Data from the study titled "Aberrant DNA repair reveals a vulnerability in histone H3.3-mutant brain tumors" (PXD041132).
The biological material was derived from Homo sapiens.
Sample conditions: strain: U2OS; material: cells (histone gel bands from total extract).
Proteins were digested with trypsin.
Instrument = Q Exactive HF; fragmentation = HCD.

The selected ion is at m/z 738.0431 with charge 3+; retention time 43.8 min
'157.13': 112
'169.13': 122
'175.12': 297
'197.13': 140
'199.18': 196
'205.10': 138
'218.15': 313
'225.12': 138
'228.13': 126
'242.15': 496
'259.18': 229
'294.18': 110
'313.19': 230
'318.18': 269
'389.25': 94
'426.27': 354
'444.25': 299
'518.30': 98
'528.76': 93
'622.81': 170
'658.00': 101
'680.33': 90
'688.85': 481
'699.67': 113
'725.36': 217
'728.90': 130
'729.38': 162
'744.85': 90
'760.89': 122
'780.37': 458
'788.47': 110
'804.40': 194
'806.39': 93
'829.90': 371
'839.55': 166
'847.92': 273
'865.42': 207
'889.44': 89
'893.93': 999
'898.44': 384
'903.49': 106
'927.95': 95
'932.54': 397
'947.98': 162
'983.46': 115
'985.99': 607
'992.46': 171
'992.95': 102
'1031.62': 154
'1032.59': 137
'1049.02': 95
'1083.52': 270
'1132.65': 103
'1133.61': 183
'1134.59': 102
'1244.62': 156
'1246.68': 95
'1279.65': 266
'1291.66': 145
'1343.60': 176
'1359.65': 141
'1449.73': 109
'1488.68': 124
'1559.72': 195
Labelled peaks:
y_1: 175.12
b_2: 205.10
b_3: 318.18
b_5: 518.30
y_13(2+): 725.36
y_14(2+): 760.89
y_6: 788.47
y_15(2+): 804.40
y_16(2+): 847.92
y_17-18(2+): 889.44
y_17(2+): 898.44
y_7: 903.49
y_18(2+): 947.98
y_11: 1291.66
y_13: 1449.73
Suggested sequence: FGIVTSSAGTGTTEDTEAK(prop)KR
Confidence: 0.50
Close rivals: FGIVTSSAGTGTTEDTEAKK(prop)R (prob. 0.25); something else (prob. 0.25)
The site of the modification is ambiguous.
Precursor neutral mass: 2211.107 Da